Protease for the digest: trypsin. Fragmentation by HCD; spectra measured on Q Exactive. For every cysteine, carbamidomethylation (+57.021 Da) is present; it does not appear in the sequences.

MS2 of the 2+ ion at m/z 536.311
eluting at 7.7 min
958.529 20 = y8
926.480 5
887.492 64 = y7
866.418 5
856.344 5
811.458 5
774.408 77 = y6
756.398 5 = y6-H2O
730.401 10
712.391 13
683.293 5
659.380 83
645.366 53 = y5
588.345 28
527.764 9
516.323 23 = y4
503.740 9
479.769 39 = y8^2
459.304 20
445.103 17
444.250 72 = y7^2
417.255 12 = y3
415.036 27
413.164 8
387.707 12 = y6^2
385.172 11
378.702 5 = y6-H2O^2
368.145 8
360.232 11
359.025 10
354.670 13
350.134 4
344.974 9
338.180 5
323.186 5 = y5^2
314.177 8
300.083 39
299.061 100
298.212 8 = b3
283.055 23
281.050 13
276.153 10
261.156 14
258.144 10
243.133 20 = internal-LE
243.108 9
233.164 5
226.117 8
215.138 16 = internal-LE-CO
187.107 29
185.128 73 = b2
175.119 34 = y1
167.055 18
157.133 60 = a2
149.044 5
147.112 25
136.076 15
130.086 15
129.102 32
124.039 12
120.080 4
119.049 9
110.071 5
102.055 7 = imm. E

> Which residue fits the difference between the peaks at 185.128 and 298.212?
A residue mass of 113.084, that of leucine or isoleucine (L/I), matches the observed gap of 113.084.

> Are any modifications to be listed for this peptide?
No.

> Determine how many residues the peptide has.
The peptide has 9 residues.

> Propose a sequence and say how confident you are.
LALEEVNKR, very high

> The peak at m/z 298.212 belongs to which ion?
The m/z 298.212 peak is b3, meaning the first 3 residues (LAL), charge 1+.

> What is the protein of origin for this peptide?
Calcium-regulated actin-bundling protein (abpB, P24005, Dictyostelium discoideum), residues 188 to 196.

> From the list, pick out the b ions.
b2 and b3.

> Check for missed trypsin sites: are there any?
It contains 1, located after K8.